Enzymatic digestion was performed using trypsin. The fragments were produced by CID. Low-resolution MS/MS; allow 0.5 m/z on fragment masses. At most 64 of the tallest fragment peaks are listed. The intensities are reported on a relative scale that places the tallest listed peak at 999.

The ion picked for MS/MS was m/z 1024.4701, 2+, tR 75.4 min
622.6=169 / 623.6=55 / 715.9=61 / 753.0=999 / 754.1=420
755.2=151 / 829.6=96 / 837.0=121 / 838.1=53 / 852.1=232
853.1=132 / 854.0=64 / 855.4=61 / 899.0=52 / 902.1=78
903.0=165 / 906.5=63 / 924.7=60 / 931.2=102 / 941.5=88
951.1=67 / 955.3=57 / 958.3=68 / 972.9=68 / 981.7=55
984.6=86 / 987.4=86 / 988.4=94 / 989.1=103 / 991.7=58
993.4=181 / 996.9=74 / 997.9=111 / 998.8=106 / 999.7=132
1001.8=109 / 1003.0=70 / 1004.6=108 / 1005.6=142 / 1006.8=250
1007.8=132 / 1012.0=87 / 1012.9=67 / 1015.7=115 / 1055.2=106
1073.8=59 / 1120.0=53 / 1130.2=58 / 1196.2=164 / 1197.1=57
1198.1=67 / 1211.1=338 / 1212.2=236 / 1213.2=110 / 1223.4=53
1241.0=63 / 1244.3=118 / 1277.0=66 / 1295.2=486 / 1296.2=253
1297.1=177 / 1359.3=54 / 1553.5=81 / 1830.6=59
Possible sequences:
#1 IMWGSDFPYVVPEC[+57.0215]GYK - probable, 90%
Error: +1.8 ppm
Share of listed intensity explained: 44%
Bonds covered: 5 of 16
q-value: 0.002
Observed mass: 2046.926 Da
Stretches of unproven order: I1-M2, W3-F7, P8-Y9, P12-K17
Peak annotations: y(6) 753.0, y(6) M+1 754.1, b(7) 837.0, b(7) M+1 838.1, y(7) 852.1, y(7) M+1 853.1, y(15)(2+) 902.1, y(8) 951.1, b(10) 1196.2, b(10) M+1 1197.1, y(10) 1211.1, y(10) M+1 1212.2, b(11) 1295.2, b(11) M+1 1296.2